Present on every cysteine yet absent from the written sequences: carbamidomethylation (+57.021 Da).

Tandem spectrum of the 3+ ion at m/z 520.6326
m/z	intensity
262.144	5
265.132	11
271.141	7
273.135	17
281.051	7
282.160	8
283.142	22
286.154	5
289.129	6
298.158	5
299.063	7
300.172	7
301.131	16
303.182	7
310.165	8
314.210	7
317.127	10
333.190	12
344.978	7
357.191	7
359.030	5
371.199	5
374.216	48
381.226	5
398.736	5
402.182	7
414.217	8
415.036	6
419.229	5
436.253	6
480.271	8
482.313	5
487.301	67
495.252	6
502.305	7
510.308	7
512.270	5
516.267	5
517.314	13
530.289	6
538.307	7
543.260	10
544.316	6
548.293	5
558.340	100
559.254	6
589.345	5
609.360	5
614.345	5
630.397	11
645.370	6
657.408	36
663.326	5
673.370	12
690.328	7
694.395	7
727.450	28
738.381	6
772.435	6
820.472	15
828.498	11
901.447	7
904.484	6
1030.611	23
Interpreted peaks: 303.182 y2 | 374.216 y3 | 487.301 y4 | 558.340 y5 | 657.408 y6 | 820.472 y7 | 1030.611 y9 | 402.182 b4 | 286.154 y2-NH3 | 357.191 y3-NH3 | 512.270 b5-H2O | 271.141 int(VGN) | 502.305 int(KPLY) | 544.316 int(PLYVA)
Proposed sequence: MVGNKPLYVALAQR
Certainty: 0.99
Not ruled out: -
Mods: none
Molecular formula: C70H118N20O18S
Precursor error: +6.8 ppm
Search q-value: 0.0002
Neutral mass: 1558.876 Da

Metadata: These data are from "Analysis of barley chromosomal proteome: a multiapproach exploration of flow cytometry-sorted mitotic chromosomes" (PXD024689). Species sampled: Hordeum vulgare. Experimental condition: strain: Morex. Protein digestion was performed with trypsin. Instrument = maXis.